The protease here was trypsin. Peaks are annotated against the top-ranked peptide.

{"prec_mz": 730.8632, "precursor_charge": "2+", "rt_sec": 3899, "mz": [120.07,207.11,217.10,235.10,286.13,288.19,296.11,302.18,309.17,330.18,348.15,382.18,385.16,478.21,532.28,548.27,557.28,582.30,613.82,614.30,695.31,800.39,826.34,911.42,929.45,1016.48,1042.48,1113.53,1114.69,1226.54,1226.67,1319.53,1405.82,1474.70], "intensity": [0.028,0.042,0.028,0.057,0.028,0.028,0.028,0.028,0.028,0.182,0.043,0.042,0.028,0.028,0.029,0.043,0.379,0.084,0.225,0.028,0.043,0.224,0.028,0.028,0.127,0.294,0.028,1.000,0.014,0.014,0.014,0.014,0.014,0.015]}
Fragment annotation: {"582.30": "y4", "929.45": "y7", "1016.48": "y8", "1113.53": "y9", "557.28": "y9^2", "613.82": "y10^2", "235.10": "b2", "532.28": "b5", "1042.48": "b9", "548.27": "y9-H2O^2", "330.18": "b3-H2O", "348.15": "int. EAF"}
Putative peptide: FSLPSEAFYMIR
Certainty: high
Modifications: none; Formula: C69H101N15O18S; Monoisotopic mass: 1459.7170 Da; Precursor error: -3.5 ppm; Intensity explained: 76%